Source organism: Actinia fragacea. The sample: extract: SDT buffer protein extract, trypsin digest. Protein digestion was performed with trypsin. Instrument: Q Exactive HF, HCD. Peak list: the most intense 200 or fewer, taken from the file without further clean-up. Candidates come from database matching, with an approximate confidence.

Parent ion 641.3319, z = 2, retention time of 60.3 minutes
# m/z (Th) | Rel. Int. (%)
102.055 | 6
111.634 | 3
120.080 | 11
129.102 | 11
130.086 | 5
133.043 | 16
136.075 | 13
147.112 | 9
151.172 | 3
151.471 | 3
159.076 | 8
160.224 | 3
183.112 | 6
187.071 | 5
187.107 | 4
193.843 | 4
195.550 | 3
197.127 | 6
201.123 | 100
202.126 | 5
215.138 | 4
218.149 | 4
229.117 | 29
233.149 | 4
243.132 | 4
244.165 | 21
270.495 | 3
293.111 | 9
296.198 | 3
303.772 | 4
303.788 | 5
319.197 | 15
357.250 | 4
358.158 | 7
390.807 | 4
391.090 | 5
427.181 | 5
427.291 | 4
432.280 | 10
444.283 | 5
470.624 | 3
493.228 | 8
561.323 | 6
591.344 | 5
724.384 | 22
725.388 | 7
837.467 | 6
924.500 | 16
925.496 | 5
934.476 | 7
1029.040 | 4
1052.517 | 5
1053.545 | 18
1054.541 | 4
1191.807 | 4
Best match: DLESLYEITAK [secure]
Theoretical neutral mass: 1280.6500 Da
Mass error: -0.6 ppm
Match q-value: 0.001
Protein match: Major antigen-like (LOC116302485, A0A6P8ILG1)
Protein positions: 462-472
Observed mass: 1280.649 Da
Assignments: Imm-E 102.06, y(1)-H2O 129.10, y(1)-NH3 130.09, Imm-Y 136.08, y(1) 147.11, internal IT-H2O 197.13, a(2) 201.12, a(2) isotope 202.13, internal IT 215.14, y(2) 218.15, b(2) 229.12, internal LE 243.13, internal YE 293.11, y(3) 319.20, b(3) 358.16, b(4)-H2O 427.18, y(4) 432.28, internal ESLY 493.23, y(5) 561.32, y(6) 724.38, y(6) isotope 725.39, y(7) 837.47, y(8) 924.50, y(8) isotope 925.50, y(9) 1053.55, y(9) isotope 1054.54